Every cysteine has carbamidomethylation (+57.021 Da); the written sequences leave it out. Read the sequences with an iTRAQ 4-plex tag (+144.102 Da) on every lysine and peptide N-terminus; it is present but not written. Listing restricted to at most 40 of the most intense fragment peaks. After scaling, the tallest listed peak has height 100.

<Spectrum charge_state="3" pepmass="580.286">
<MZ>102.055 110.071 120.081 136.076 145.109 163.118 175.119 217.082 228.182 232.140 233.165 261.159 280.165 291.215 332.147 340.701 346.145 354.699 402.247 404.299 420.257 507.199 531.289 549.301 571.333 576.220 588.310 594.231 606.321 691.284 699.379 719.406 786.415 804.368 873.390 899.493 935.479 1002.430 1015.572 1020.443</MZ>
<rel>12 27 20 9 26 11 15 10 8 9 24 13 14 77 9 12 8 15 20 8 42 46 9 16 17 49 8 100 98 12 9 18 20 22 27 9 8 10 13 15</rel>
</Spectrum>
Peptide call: SCDSPLSELGEEK (confidence 0.99)
Elemental formula: C66[13C]6H119N17[15N]2O28S; Share of listed intensity explained: 71%; Bond coverage: 10 of 12; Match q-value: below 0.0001; From protein: A-kinase anchor protein 3 (Akap3, O88987); Location: 698-710; Organism: Mus musculus; Neutral mass: 1737.836 Da; Order not shown by the fragments: C2-D3, S7-E8
Explained peaks:
102.055 immonium E
145.109 intact tag
217.082 int SE
232.140 b1
291.215 y1
402.247 y2-H2O
420.257 y2
507.199 b3
531.289 y3-H2O
549.301 y3
576.220 b4-H2O
588.310 y4-H2O
594.231 b4
606.321 y4
691.284 b5
719.406 y5
804.368 b6
873.390 b7-H2O
935.479 y7
1002.430 b8-H2O
1020.443 b8

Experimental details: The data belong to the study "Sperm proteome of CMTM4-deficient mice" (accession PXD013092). The sample comes from Mus musculus. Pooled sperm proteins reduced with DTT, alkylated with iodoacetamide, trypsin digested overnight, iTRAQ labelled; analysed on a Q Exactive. Conditions of this sample: material: sperm; itraq mix: Cmtm4 knockout and wild type. The peptides come from proteins digested with trypsin. Instrument of acquisition: Q Exactive.